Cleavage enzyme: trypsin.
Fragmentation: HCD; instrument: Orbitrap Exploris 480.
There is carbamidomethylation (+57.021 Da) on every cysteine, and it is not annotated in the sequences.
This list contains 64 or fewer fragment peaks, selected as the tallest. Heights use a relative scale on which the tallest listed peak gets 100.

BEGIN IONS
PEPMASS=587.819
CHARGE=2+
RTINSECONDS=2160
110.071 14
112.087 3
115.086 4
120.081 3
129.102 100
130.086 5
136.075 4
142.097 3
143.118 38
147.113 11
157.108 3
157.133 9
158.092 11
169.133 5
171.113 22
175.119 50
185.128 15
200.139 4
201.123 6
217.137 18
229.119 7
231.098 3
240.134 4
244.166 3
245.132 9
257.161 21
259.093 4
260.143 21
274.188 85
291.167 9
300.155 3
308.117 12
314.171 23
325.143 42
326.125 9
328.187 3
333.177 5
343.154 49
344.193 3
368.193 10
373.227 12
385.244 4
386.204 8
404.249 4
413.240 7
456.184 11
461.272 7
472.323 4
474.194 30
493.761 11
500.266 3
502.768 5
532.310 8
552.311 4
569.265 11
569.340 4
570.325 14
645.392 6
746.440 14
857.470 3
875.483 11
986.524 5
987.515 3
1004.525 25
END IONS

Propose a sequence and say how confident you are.
AVEETLAKGEK (firm)

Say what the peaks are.
129.102 → y1-H2O
130.086 → y1-NH3
143.118 → a2
147.113 → y1
171.113 → b2
257.161 → int. AKG
300.155 → b3
333.177 → y3
386.204 → int. AKGE
461.272 → y4
493.761 → y9-H2O++
502.768 → y9++
532.310 → y5
645.392 → y6
746.440 → y7
857.470 → y8-H2O
875.483 → y8
1004.525 → y9

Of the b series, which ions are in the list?
b2 and b3.

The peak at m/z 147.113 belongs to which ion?
The signal at m/z 147.113 corresponds to y1, namely the last residue (K), charge 1+.